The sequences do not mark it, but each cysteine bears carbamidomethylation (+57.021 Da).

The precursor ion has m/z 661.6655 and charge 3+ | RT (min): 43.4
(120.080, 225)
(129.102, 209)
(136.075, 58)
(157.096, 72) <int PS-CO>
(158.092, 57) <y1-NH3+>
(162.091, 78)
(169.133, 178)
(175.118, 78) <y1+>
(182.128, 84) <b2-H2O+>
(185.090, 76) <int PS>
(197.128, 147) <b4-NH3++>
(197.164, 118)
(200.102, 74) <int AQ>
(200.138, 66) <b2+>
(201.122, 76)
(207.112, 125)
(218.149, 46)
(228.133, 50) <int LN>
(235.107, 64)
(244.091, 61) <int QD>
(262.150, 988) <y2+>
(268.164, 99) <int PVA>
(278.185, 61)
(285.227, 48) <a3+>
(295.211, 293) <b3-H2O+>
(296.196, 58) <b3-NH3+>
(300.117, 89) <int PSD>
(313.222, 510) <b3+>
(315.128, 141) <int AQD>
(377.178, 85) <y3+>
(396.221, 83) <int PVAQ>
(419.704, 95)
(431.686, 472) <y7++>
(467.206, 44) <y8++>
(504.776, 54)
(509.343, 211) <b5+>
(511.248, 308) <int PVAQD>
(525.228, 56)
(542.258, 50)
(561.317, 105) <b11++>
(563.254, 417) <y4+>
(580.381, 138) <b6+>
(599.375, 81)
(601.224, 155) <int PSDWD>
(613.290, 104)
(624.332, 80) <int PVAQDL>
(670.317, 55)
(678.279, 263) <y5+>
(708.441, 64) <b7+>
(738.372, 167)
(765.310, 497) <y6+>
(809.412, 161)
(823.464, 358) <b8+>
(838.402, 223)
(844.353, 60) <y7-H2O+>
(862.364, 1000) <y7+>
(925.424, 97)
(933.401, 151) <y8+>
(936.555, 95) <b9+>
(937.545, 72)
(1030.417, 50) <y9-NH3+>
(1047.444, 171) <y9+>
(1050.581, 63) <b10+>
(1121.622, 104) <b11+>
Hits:
1. KAIPVAQDLNAPSDWDSR (confidence 0.99)
Molecular formula: C86H135N25O29
Mass error: -5.6 ppm
Bonds covered: 15 of 17
From protein: Osteopontin (SPP1, P10451)
Organism: Homo sapiens
Measured neutral mass: 1981.975 Da
Order not shown by the fragments: K1-A2, P4-V5

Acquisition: The sample was taken from Homo sapiens. For these spectra the fragmentation method was HCD.